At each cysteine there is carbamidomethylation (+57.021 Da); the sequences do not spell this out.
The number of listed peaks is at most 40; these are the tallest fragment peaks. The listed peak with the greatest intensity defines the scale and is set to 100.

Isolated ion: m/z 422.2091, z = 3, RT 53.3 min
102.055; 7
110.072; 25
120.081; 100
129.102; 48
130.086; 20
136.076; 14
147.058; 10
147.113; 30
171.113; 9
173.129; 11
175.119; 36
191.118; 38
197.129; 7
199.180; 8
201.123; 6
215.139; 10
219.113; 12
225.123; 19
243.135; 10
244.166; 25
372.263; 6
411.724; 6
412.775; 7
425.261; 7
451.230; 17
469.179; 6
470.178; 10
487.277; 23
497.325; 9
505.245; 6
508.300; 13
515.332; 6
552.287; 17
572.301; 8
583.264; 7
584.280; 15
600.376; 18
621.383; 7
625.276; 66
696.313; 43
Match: PTEDHLM[+15.9949]IHR - 0.75; alternatively something unlisted - 0.25
Measured neutral mass: 1263.605 Da
Peaks accounted for: [(175.119, "y1+ +R"), (425.261, "y3+ +IH"), (572.301, "y4+ +M[+15.9949]"), (411.724, "y6++ +HL"), (584.280, "y9++ +TED"), (508.300, "y4-CH4SO+"), (621.383, "y5-CH4SO+"), (552.287, "y9-CH4SO++"), (171.113, "a2+"), (102.055, "imm. E"), (110.072, "imm. H")]

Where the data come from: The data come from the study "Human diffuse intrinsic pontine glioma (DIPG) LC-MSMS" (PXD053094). The biological material was derived from Homo sapiens. Experimental condition: material: anti-Flag immunoprecipitate from whole-cell lysate; extract: Flag affinity pull-down, SDS-PAGE gel bands. The enzyme used for digestion was trypsin. Setup: Q Exactive HF, HCD.